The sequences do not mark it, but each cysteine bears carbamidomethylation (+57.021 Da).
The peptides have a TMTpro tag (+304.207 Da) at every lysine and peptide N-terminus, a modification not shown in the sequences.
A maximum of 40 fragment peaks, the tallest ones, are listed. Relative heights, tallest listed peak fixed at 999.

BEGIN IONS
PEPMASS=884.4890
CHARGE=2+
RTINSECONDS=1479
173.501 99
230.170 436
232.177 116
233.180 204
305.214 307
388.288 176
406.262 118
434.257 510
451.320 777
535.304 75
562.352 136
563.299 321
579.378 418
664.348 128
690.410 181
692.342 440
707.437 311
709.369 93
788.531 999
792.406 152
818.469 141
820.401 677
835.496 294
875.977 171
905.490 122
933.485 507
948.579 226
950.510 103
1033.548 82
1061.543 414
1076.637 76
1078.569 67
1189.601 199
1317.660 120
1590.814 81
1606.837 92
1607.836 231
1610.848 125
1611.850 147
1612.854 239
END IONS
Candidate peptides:
1. EEEQLQQQK, 0.99
Modified residues: only the fixed ones; Molecular formula: C63[13C]14H128N16[15N]4O26; Precursor mass error: -1.4 ppm; Matched intensity: 68%; Bonds covered: 8 of 8; Protein match: Ubiquitin carboxyl-terminal hydrolase 8 (Usp8, D3ZN39); Precursor neutral mass: 1766.963 Da; Order taken from the database: none
Labelled peaks: y1 at 451.320, b4 at 820.401, b1 at 434.257, b5 at 933.485, b3 at 692.342, y2 at 579.378, b6 at 1061.543, b2 at 563.299, y3 at 707.437, intact tag at 305.214, y4 at 835.496, y5 at 948.579, b7 at 1189.601, y3-NH3 at 690.410, prec-NH3++ at 875.977, a4 at 792.406, y4-NH3 at 818.469, y2-NH3 at 562.352, a3 at 664.348, a5 at 905.490, b8 at 1317.660, a1 at 406.262, a6 at 1033.548, y6 at 1076.637, a2 at 535.304

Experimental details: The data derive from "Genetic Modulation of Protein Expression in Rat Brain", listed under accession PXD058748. Sample species: Rattus norvegicus. Conditions of this sample: material: whole brain. The peptides come from proteins digested with trypsin. Mass spectrometer Orbitrap Fusion, fragmentation HCD.